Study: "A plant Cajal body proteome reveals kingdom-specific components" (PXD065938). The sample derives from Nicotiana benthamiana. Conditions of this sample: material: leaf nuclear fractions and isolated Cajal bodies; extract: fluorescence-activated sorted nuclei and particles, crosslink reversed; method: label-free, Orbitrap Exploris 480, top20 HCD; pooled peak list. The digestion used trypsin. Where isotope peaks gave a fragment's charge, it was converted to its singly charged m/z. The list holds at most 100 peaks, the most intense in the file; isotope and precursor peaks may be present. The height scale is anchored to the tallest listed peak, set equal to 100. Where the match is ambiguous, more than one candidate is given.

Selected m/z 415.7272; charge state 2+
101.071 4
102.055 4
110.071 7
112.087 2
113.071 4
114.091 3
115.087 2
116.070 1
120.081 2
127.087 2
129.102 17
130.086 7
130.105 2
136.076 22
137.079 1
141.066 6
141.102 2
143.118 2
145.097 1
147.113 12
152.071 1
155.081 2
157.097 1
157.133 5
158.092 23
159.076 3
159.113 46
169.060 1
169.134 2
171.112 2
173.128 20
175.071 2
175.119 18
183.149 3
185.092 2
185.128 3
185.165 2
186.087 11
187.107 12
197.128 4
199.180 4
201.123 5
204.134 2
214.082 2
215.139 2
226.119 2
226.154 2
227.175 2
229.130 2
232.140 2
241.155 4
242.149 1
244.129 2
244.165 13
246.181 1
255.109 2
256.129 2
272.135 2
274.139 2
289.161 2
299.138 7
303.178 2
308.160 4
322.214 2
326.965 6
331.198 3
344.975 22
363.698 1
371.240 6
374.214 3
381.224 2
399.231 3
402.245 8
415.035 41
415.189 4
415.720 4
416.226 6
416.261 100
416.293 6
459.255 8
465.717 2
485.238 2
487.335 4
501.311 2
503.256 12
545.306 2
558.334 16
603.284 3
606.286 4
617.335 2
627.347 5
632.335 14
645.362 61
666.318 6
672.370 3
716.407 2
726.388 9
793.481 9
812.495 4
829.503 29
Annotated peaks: 175.119 is y1 +R, 289.161 is y2 +N, 402.245 is y3 +I, 501.311 is y4 +V, 558.334 is y5 +G, 645.362 is y6 +S, 716.407 is y7 +A, 186.087 is b2 +NA, 272.135 is y2-17, 169.060 is b2-17, 255.109 is b3-18, 158.092 is a2, 226.119 is internal SGV-18, 244.129 is internal SGV, 112.087 is immonium R-17
Rank 1: NASGVINR 0.99
Modified residues: none
Formula: C33H59N13O12
Calculated mass: 829.4406 Da
Bonds covered: 7 of 7
Observed mass: 829.440 Da